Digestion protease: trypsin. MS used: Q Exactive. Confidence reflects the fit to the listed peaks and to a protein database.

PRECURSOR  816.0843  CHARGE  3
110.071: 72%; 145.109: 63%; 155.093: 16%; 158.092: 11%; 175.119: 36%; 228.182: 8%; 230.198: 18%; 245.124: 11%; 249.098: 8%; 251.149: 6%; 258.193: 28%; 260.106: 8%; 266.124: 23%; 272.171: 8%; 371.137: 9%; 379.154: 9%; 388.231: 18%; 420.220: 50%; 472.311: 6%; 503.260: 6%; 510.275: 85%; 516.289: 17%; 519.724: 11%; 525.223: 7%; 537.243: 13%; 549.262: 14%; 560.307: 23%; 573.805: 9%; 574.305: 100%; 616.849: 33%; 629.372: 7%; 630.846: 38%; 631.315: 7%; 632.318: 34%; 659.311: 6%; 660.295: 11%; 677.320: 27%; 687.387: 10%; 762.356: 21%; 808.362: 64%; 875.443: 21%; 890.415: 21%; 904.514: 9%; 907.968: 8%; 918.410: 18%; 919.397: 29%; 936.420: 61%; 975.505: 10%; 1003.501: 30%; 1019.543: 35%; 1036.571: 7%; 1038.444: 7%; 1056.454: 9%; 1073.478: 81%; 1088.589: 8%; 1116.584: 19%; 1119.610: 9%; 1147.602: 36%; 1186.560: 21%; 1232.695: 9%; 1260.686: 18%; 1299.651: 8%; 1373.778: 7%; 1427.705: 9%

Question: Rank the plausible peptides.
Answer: (itraq4)-IMQDK(itraq4)DQLIHQMQEGTSR (99%)

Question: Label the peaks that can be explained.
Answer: immonium H 110.071; intact tag 145.109; y1-NH3+ 158.092; y1+ 175.119; a1+ 230.198; y2-NH3+ 245.124; internal IH 251.149; b1+ 258.193; internal MQ 260.106; internal HQ 266.124; internal DK(itraq4) 388.231; y4+ 420.220; internal DK(itraq4)D 503.260; b6++ 510.275; internal QDK(itraq4) 516.289; internal HQMQ 525.223; y9++ 537.243; y5+ 549.262; b7++ 574.305; internal K(itraq4)DQL 629.372; b8++ 630.846; internal QDK(itraq4)D 631.315; b4+ 632.318; y6-H2O+ 659.311; y6-NH3+ 660.295; y6+ 677.320; b9++ 687.387; y7+ 808.362; b5+ 904.514; y14++ 907.968; y8-H2O+ 918.410; y8-NH3+ 919.397; y8+ 936.420; b6+ 1019.543; y9-NH3+ 1056.454; y9+ 1073.478; a7+ 1119.610; b7+ 1147.602; y10+ 1186.560; a8+ 1232.695; b8+ 1260.686; y11+ 1299.651; b9+ 1373.778; y12+ 1427.705

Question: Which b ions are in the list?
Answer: b1, b4, b5, b6, b7, b8 and b9.

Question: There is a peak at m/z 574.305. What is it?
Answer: The peak at m/z 574.305 is the ion b7++, which here means the first 7 residues (IMQDKDQ), charge 2+.

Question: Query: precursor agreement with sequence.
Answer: -1.5 ppm, based on a calculated m/z of 816.0855.

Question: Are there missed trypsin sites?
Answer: 1, namely after K5.